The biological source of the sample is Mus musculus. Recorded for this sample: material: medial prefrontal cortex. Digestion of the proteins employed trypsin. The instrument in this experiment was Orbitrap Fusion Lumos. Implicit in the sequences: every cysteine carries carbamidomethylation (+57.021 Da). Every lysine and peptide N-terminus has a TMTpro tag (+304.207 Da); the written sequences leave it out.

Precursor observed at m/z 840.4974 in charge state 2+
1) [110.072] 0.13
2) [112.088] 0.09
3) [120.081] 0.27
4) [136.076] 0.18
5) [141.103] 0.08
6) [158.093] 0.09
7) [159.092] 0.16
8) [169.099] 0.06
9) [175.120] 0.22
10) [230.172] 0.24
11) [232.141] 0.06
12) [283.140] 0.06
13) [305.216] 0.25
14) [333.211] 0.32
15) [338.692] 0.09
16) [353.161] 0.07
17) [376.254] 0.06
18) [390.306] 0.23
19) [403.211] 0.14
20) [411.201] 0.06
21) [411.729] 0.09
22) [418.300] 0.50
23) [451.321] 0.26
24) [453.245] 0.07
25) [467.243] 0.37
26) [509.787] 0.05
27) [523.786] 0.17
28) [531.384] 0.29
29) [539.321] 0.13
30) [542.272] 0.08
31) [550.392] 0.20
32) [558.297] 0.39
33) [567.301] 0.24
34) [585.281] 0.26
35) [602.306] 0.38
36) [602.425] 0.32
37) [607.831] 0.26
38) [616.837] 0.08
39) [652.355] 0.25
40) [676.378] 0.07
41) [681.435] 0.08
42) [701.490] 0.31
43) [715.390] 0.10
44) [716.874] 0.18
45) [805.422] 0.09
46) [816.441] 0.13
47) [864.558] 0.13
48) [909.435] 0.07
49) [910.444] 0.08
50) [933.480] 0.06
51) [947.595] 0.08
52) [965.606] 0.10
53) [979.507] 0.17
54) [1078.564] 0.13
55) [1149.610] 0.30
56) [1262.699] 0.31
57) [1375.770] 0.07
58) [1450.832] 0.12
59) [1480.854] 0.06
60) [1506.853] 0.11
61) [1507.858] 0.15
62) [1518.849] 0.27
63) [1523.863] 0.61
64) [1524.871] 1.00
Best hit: LLAVYTLPSWGR
Chance of being right: 99%
Molecular formula: C74[13C]7H127N17[15N]2O19 | Precursor neutral mass: 1678.980 Da | Stretches of unproven order: P8-W10
Fragment ions:
- 112.088: immonium R-NH3
- 136.076: immonium Y
- 158.093: y1-NH3
- 159.092: immonium W
- 175.120: y1
- 232.141: y2
- 305.216: tag ion
- 390.306: a1
- 418.300: b1
- 531.384: b2
- 585.281: y5-NH3
- 602.306: y5
- 602.425: b3
- 701.490: b4
- 715.390: y6
- 816.441: y7
- 864.558: b5
- 947.595: b6-H2O
- 965.606: b6
- 979.507: y8
- 1078.564: y9
- 1149.610: y10
- 1262.699: y11
Looks chimeric with: AYHEQLSVAEITNACFEPANQMVK, 4+, precursor 840.44. Ions: y1 451.321, y2 550.392, b3 676.378, y3 681.435, b4 805.422, b5 933.480